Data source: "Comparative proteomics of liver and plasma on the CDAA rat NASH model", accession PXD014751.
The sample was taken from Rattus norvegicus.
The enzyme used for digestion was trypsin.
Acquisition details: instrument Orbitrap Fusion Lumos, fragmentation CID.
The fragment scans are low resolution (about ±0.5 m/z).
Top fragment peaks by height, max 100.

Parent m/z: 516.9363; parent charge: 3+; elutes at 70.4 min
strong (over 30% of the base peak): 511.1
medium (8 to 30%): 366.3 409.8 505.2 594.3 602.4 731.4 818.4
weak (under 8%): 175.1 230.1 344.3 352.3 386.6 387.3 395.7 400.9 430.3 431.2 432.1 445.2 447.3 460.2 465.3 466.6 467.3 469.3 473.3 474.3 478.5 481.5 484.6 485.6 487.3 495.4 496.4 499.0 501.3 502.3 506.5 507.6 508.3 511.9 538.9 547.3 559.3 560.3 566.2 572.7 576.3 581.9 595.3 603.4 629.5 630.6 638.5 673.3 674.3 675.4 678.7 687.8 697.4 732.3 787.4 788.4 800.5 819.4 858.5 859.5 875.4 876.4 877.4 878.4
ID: (tmt)-NSYHSETNLVR (confidence 99%)
Chemical formula: C63[13C]4H106N19[15N]O22 | Calculated monoisotopic mass: 1547.7895 Da | Precursor error: -1.6 ppm | Precursor neutral mass: 1547.787 Da | Peptide ends: one end was not made by the enzyme | Order not fixed by the main ion series: N1-S2, H4-E6
Peak assignments: 175.1 -> y1; 501.3 -> y4; 602.4 -> y5; 478.5 -> y8 2+; 431.2 -> b2; 594.3 -> b3; 474.3 -> b6 2+; 581.9 -> b8 2+; 638.5 -> b9 2+; 687.8 -> b10 2+; 366.3 -> y6 2+ or b4 2+; 409.8 -> y7 2+ or b5 2+; 731.4 -> b4 or y6; 818.4 -> y7 or b5; 511.1 -> parent-H2O 3+; 502.3 -> y4 13C; 595.3 -> b3 13C